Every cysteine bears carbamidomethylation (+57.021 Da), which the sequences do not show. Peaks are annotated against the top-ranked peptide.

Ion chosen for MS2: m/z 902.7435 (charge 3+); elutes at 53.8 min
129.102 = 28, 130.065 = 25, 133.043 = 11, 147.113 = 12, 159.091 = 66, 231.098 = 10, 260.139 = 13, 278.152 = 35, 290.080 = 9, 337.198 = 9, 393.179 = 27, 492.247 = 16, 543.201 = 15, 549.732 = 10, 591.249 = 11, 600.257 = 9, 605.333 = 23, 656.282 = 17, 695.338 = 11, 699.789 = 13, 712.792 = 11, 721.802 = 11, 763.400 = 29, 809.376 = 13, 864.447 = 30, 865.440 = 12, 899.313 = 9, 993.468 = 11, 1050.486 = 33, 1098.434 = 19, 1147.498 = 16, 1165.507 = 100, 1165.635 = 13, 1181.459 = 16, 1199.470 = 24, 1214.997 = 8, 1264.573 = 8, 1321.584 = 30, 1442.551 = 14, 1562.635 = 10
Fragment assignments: 147.113 y1+ +K, 278.152 y2+ +M, 393.179 y3+ +D, 492.247 y4+ +V, 605.333 y5+ +L, 763.400 y7+ +GT, 864.447 y8+ +T, 337.198 b3+ +AKH, 695.338 b6+ +TQE, 549.732 b9++ +NCE, 600.257 b10++ +T, 721.802 b12++ +WG, 129.102 y1-H2O+, 591.249 b10-H2O++, 231.098 ET internal, 290.080 CE internal, 133.043 immonium C(cam), 159.091 immonium W
ID: AKHTQENCETWGVN[Deamidated]GETGTLVDMK
Est. probability: 0.98
Mods: deamidation on N14
Calculated mass: 2705.2061 Da
Precursor error: +0.9 ppm
Share of listed intensity explained: 45%
Bonds covered: 12 of 23
Protein match: T-complex protein 1 subunit gamma (CCT3, P49368)
Protein positions: 468-491
Species: Homo sapiens
Residues the ladder does not order: A1-H3, T4-E6, N7-E9, W11-G12, V13-E16, G18-T19

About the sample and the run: Species of origin: Homo sapiens. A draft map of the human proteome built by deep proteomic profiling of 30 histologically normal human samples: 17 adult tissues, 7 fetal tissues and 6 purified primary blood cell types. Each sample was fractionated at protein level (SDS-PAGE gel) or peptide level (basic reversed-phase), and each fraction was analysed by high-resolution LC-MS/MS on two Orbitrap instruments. The sample: clinical group: histologically normal; time: adult; material: ovary; extract: basic reversed-phase peptide fractionation; method: basic reversed-phase fractionation, LTQ Orbitrap Elite; fraction: 01. The enzyme used for digestion was trypsin. Spectra were acquired by HCD fragmentation.